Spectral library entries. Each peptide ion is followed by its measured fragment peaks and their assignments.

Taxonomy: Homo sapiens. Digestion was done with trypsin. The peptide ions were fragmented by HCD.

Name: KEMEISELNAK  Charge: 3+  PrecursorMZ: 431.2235
> 102.06; 31 (imm. E)
> 120.08; 48
> 129.10; 88 (y1-H2O+)
> 130.09; 24 (y1-NH3+)
> 136.08; 26
> 143.12; 14
> 147.11; 35 (y1+)
> 159.08; 11
> 173.13; 12
> 177.10; 12
> 189.09; 19 (internal SE-CO)
> 197.13; 16
> 201.12; 11 (y2-NH3+)
> 208.95; 100
> 210.95; 54
> 213.12; 15
> 217.08; 20 (internal SE)
> 218.15; 31 (y2+)
> 228.13; 16 (internal LN)
> 240.13; 13 (b2-H2O+)
> 244.17; 12
> 258.14; 24 (b2+)
> 261.09; 12 (internal EM)
> 315.17; 20 (y3-NH3+)
> 318.92; 13
> 320.92; 28
> 332.19; 28 (y3+)
> 351.16; 11 (b6-NH3++)
> 361.03; 26
> 389.19; 19 (b3+)
> 428.25; 13 (y4-NH3+)
> 445.28; 59 (y4+)
> 500.22; 21 (b4-H2O+)
> 518.23; 61 (b4+)
> 556.30; 13 (y5-H2O+)
> 574.32; 37 (y5+)
> 616.33; 17
> 631.31; 22 (b5+)
> 644.32; 10 (y6-NH3+)
> 661.35; 86 (y6+)
P(correct): 99%

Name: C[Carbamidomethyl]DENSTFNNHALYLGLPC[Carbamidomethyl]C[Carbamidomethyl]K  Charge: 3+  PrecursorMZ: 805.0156
> 102.06; 9 (imm. E)
> 110.07; 23 (imm. H)
> 120.08; 19 (imm. F)
> 129.10; 27 (y1-H2O+)
> 130.09; 10 (y1-NH3+)
> 133.04; 32 (a1+)
> 136.08; 23 (imm. Y)
> 147.11; 16 (y1+)
> 171.08; 11
> 173.13; 9
> 185.06; 19
> 185.09; 11
> 199.18; 26
> 215.14; 13
> 227.18; 23
> 230.06; 18
> 233.15; 36
> 244.17; 13
> 276.06; 49 (b2+)
> 307.14; 20 (y2+)
> 405.11; 24 (b3+)
> 564.23; 100 (y4+)
> 571.27; 9
> 709.84; 20
> 734.33; 36 (y6+)
> 799.38; 13
> 847.41; 21 (y7+)
> 853.91; 11 (y14++)
> 854.42; 14
> 872.44; 15
> 904.43; 11 (y15++)
> 947.94; 14 (y16++)
> 985.52; 10
> 993.50; 10
> 996.46; 9 (y17-NH3++)
> 1010.48; 25 (y8+)
> 1035.54; 9
> 1069.49; 9 (y18++)
> 1123.57; 17 (y9+)
> 1194.60; 13 (y10+)
P(correct): 99%